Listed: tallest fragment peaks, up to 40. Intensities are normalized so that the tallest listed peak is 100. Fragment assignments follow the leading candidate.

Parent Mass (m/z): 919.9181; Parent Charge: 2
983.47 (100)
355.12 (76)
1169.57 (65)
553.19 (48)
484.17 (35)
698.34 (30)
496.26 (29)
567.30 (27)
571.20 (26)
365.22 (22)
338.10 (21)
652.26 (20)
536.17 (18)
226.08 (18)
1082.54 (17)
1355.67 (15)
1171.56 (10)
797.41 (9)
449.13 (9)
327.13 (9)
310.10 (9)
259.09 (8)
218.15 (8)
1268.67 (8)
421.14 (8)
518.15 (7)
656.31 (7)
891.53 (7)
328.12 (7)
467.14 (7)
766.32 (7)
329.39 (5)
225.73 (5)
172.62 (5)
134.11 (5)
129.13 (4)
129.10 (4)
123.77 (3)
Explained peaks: y2 218.15; y3 365.22; y4 496.26; y5 567.30; y6 698.34; y7 797.41; y9 983.47; y10 1082.54; y11 1169.57; y13 1355.67; b2 226.08; b3 355.12; b4 484.17; b5 571.20; y1-H2O 129.10; b3-NH3 338.10; b4-NH3 467.14; b5-H2O 553.19; b6-H2O 652.26; a3 327.13; int(EE) 259.09
Best match: (pyro)-QNEESVSVGEVMAMFAK, 0.99
Chemical formula: C78H123N19O28S2
Calculated monoisotopic mass: 1837.8226 Da
Matched intensity: 83%
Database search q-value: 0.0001
Protein match: S-methyl-5'-thioadenosine phosphorylase (LOC113499273, A0A7E5W4R3)
Protein's organism: Trichoplusia ni

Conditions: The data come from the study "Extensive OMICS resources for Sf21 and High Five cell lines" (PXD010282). Species listed for the study: Spodoptera frugiperda and Trichoplusia ni. Cleaved with trypsin. Fragment m/z values are singly charged equivalents where a charge could be assigned, and as recorded otherwise.